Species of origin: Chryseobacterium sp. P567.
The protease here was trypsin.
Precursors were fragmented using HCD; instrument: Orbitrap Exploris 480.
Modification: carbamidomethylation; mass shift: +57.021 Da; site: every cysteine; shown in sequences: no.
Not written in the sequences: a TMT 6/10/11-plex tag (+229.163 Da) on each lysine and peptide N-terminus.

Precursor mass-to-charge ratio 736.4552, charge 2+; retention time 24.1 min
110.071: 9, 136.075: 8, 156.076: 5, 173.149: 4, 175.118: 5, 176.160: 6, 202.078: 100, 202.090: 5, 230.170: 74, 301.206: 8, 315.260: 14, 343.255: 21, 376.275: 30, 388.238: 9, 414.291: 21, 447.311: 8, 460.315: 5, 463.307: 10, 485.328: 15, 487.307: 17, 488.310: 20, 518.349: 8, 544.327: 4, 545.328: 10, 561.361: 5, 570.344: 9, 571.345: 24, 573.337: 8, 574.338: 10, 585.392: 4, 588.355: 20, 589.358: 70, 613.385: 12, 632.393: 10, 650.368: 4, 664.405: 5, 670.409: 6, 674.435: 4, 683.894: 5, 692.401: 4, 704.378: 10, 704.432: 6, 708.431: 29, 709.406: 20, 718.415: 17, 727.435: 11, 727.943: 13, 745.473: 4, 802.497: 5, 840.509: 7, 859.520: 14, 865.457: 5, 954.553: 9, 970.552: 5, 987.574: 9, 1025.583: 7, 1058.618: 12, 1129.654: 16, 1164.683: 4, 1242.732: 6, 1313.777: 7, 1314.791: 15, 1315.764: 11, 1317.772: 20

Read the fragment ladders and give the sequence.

The precursor is at m/z 736.4552, its charge is 2+, and its neutral mass is 1470.896 Da.

y series from the C-terminal end, starting value H2O + H+ (19.018):
y1 376.275: +357.257 = K(+229.16)
y2 447.311: +71.036 = A
y3 518.349: +71.038 = A
y4 632.393: +114.044 = N
y5 745.473: +113.080 = L/I
y6 802.497: +57.024 = G
y7 859.520: +57.023 = G
y8 987.574: +128.054 = Q
y9 1058.618: +71.044 = A
y10 1129.654: +71.036 = A
Beyond the last y ion, up to the whole peptide (MH+): 342.25 = L/I with the terminal +229.16

b fragments, read from the N-terminus, starting with one proton (1.007):
b1 343.255: +342.248 = L/I with the terminal +229.16
b2 414.291: +71.036 = A
b3 485.328: +71.037 = A
b4 613.385: +128.057 = Q
b5 670.409: +57.024 = G
b6 727.435: +57.026 = G
b7 840.509: +113.074 = L/I
b8 954.553: +114.044 = N
b9 1025.583: +71.030 = A
Remaining mass between the last b ion and MH+ - H2O: 428.31 = a gap, perhaps A + K(+229.16)

IAAQGGINAAK is the matched peptide, and its calculated mass is 1470.892 Da. Caveat: nothing in these steps tells L from I.

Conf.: confident, 99%
Peak annotations:
  230.170 whole tag
  315.260 a1+
  343.255 b1+
  376.275 y1+
  414.291 b2+
  447.311 y2+
  485.328 b3+
  518.349 y3+
  585.392 a4+
  613.385 b4+
  632.393 y4+
  670.409 b5+
  727.435 b6+
  727.943 prec-NH3++
  745.473 y5+
  802.497 y6+
  840.509 b7+
  859.520 y7+
  954.553 b8+
  970.552 y8-NH3+
  987.574 y8+
  1025.583 b9+
  1058.618 y9+
  1129.654 y10+